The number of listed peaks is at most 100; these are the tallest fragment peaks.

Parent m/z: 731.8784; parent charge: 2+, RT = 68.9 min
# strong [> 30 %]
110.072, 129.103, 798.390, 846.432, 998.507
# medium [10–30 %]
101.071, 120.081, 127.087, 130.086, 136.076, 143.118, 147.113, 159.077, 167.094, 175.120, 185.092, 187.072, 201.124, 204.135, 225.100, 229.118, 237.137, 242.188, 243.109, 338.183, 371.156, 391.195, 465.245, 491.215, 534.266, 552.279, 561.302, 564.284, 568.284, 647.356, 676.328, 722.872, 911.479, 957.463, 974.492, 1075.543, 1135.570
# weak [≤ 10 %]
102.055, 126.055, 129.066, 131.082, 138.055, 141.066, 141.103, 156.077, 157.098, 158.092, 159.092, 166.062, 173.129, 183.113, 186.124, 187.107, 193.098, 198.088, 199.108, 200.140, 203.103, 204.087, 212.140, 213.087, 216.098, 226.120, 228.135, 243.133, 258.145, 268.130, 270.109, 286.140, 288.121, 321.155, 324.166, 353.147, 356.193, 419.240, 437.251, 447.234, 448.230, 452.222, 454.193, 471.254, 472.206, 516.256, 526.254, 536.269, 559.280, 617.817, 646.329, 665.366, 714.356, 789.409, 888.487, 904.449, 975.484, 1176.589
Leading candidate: EVVHSIPHPEYR 99%
Elemental formula: C66H99N19O19
Error: +4.0 ppm
Explained intensity: 39%
Bonds covered: 8 of 11
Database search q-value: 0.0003
From protein: Kallikrein-13 (KLK13, Q9UKR3)
Observed mass: 1461.742 Da
Residues the ladder does not order: E1-V2, P7-H8, P9-E10
Fragment ions:
102.055 → a1
110.072 → H immonium
136.076 → Y immonium
158.092 → y1-NH3
175.120 → y1
201.124 → a2
229.118 → b2
321.155 → y2-NH3
324.166 → internal VHS
338.183 → y2
437.251 → a4
447.234 → b4-H2O
465.245 → b4
534.266 → b5-H2O
552.279 → b5
559.280 → y9-H2O++
564.284 → y4
568.284 → y9++
617.817 → y10++
647.356 → b6-H2O
665.366 → b6
722.872 → precursor-H2O++
798.390 → y6
911.479 → y7
998.507 → y8
1135.570 → y9

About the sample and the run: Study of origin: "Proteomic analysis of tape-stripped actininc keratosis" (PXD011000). The sample was prepared from Homo sapiens. Conditions of this sample: material: skin stratum corneum (tape strip); clinical group: actinic keratosis lesion. For digestion, trypsin was used. Instrument: Q Exactive; fragmentation: HCD.